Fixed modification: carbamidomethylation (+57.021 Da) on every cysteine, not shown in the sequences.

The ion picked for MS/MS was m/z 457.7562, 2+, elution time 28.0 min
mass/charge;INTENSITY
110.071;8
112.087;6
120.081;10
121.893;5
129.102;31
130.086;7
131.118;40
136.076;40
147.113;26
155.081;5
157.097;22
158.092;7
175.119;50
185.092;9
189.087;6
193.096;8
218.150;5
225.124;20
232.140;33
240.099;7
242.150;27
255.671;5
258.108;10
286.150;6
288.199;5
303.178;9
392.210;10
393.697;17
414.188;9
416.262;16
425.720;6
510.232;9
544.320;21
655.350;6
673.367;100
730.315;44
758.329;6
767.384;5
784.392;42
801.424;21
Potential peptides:
* LQEQLQR 0.99
Elemental formula: C38H67N13O13
Error: -0.3 ppm
Share of listed intensity explained: 50%
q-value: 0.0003
Protein: Rho-GAP domain-containing protein (LOC101245542, A0A3Q7G5A0)
Protein positions: 620-626
Species: Solanum lycopersicum
Residues the ladder does not order: none
Assignments:
mz,ion
673.367,y5
175.119,y1
784.392,y6-NH3
242.150,b2
801.424,y6
544.320,y4
225.124,b2-NH3
416.262,y3
258.108,int. QE
392.210,y6-H2O++
303.178,y2
158.092,y1-NH3
240.099,int. QE-H2O
286.150,y2-NH3
112.087,Imm-R-NH3
655.350,y5-H2O

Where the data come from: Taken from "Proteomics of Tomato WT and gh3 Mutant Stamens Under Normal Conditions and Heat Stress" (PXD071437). Species: Solanum lycopersicum. Experimental condition: strain: Micro-Tom; material: stamens from 10 mm floral buds. Protease: trypsin. Measured on Q Exactive.